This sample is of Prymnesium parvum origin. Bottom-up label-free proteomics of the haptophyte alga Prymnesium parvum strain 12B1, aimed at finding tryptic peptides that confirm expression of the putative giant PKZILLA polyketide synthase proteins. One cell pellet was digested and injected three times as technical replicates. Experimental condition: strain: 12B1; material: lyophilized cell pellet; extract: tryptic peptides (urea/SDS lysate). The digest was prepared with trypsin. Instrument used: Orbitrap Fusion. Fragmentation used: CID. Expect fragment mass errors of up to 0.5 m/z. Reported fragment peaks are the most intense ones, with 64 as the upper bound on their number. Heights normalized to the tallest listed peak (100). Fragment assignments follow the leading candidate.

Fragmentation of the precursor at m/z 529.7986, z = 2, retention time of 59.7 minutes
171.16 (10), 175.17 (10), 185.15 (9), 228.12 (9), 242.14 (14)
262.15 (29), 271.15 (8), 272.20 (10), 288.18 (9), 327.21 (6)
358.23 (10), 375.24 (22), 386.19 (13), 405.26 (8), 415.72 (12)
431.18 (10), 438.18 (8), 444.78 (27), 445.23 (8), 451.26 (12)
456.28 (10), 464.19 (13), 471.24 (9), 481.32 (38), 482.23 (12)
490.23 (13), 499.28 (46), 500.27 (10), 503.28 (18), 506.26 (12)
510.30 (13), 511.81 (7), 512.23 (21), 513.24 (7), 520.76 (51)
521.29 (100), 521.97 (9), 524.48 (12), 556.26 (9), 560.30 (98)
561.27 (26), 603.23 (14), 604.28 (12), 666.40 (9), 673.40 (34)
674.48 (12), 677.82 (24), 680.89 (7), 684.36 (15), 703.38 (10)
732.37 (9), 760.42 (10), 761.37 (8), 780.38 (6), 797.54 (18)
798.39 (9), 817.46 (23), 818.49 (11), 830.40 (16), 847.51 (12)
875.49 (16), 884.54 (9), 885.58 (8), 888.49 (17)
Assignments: 175.17 = y1, 262.15 = y2, 375.24 = y3, 503.28 = y4, 560.30 = y5, 673.40 = y6, 760.42 = y7, 817.46 = y8, 888.49 = y9, 444.78 = y9²⁺, 171.16 = b2, 242.14 = b3, 386.19 = b5, 499.28 = b6, 556.26 = b7, 684.36 = b8, 797.54 = b9, 884.54 = b10, 481.32 = b6-H2O, 666.40 = b8-H2O, 780.38 = b9-NH3, 271.15 = a4, 358.23 = y3-NH3 or a5, 520.76 = precursor-H2O²⁺, 482.23 = b6-H2O iso1, 500.27 = b6 iso1, 561.27 = y5 iso1, 674.48 = y6 iso1, 798.39 = b9 iso1, 818.49 = y8 iso1
Rank 1: GLAGSIGQISR
Confidence: 0.99
Modifications: none | Formula: C44H79N15O15 | Cleavages seen: 9 of 10 | Protein match: ODAD1 central coiled coil region domain-containing protein (AB1Y20_019575, A0AB34JSR9) | Location: 403-413 | Observed mass: 1057.583 Da | Order taken from the database: G1-L2